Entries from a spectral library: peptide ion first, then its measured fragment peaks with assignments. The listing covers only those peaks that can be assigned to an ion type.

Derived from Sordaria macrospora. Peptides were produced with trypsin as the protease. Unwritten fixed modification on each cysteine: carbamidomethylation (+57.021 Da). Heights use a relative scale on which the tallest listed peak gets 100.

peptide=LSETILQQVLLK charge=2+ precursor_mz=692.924
102.055 <13> [imm(E)],
129.102 <8> [y1-H2O],
130.086 <9> [y1-NH3],
147.113 <23> [y1],
173.128 <19> [a2],
183.113 <19> [b2-H2O],
187.144 <5> [int. TI-CO],
197.129 <3> [int. TI-H2O],
199.072 <4> [int. SE-H2O],
199.180 <4> [int. IL-CO],
201.123 <21> [b2],
213.087 <9> [int. ET-H2O],
215.139 <7> [int. TI],
217.082 <7> [int. SE],
227.175 <5> [int. IL],
231.097 <6> [int. ET],
242.151 <4> [int. LQ],
257.124 <4> [int. QQ],
260.197 <17> [y2],
300.119 <18> [int. SET-H2O],
312.155 <19> [b3-H2O],
318.130 <16> [int. SET],
330.166 <4> [b3],
341.218 <5> [int. QVL],
370.208 <8> [int. LQQ],
373.281 <20> [y3],
413.203 <34> [b4-H2O],
431.213 <19> [b4],
469.276 <14> [int. LQQV],
472.350 <13> [y4],
516.304 <8> [a5],
526.286 <16> [b5-H2O],
544.299 <6> [b5],
583.379 <6> [y5-NH3],
600.408 <21> [y5],
711.443 <15> [y6-NH3],
728.467 <39> [y6],
824.518 <3> [y7-NH3],
841.550 <100> [y7],
954.627 <35> [y8],
1055.676 <33> [y9],
1166.706 <5> [y10-H2O],
1184.728 <14> [y10],
1271.748 <13> [y11]
Chance of being right: 99%

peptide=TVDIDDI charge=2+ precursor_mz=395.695
72.082 <4> [imm(V)],
74.061 <6> [a1],
86.097 <100> [imm(L/I)],
88.040 <16> [imm(D)],
132.102 <33> [y1],
173.128 <59> [a2],
183.113 <4> [b2-H2O],
201.123 <66> [b2],
203.067 <1> [int. DD-CO],
229.118 <20> [y2-H2O],
231.061 <4> [int. DD],
247.128 <6> [y2],
298.141 <3> [b3-H2O],
316.150 <34> [b3],
344.145 <10> [y3-H2O],
401.240 <4> [a4],
429.235 <2> [b4],
459.171 <4> [int. DIDD],
526.251 <3> [b5-H2O],
544.263 <1> [b5]
Chance of being right: 98%

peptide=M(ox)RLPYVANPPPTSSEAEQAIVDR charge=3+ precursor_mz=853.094
389.214 <5> [y3],
502.298 <4> [y4],
573.337 <5> [y5],
677.343 <14> [b5],
701.391 <5> [y6],
776.414 <12> [b6],
783.451 <5> [b7-CH4SO],
830.442 <6> [y7],
847.446 <24> [b7],
883.463 <4> [y8-H2O],
897.495 <40> [b8-CH4SO],
901.478 <15> [y8],
933.492 <9> [a8],
961.492 <91> [b8],
1030.516 <6> [y9],
1117.548 <11> [y10],
1204.572 <6> [y11],
1305.612 <8> [y12],
1402.688 <28> [y13],
1499.730 <100> [y14],
1578.771 <5> [y15-H2O],
1596.777 <86> [y15]
Chance of being right: 99%